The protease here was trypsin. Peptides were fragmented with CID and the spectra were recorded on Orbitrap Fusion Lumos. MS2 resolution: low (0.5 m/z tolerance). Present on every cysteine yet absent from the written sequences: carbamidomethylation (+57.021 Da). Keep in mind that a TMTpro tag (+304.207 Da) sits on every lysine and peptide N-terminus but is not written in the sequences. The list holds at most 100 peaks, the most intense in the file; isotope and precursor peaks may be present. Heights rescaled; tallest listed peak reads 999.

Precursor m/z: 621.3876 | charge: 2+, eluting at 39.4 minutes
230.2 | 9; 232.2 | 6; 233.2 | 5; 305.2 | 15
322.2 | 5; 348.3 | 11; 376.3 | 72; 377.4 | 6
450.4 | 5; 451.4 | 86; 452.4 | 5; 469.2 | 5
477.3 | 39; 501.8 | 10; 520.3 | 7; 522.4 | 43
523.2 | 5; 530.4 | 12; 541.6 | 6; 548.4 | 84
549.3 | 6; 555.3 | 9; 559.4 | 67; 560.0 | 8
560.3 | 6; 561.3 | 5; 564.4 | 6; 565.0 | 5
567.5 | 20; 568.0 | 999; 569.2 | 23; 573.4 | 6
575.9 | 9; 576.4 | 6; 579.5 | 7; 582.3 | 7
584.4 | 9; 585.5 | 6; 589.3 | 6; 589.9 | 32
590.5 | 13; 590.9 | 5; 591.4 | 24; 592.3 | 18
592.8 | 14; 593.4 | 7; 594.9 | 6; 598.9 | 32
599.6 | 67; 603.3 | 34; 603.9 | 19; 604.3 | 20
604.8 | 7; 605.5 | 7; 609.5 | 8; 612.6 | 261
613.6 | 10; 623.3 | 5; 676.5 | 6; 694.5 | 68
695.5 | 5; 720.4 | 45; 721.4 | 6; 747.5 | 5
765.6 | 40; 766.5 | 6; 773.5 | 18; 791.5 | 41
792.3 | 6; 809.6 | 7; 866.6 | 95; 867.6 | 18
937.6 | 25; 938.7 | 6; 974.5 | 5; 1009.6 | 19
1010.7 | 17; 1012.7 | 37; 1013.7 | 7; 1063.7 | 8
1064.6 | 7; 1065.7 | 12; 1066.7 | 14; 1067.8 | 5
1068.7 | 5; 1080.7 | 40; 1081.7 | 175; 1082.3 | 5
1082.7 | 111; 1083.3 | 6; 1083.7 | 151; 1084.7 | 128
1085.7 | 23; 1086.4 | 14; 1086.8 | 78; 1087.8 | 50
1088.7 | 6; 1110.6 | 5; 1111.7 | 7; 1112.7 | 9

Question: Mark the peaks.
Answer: y1 +K = 451.4, y2 +A = 522.4, y4 +AT = 694.5, y5 +A = 765.6, y6 +T = 866.6, b1 +A = 376.3, b2 +T = 477.3, b3 +A = 548.4, b5 +AT = 720.4, b6 +A = 791.5, a4 = 591.4, parent-H2O^2+ = 612.6, b1 M+1 = 377.4, y1 M+1 = 452.4, y2 M+1 = 523.2, b3 M+1 = 549.3, y4 M+1 = 695.5, b5 M+1 = 721.4, y5 M+1 = 766.5, b6 M+1 = 792.3, y6 M+1 = 867.6

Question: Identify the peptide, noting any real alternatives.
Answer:
1. ATAATAK (confidence 98%)

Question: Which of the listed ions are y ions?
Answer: y1, y2, y4, y5 and y6.

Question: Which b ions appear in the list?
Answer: b1, b2, b3, b5 and b6.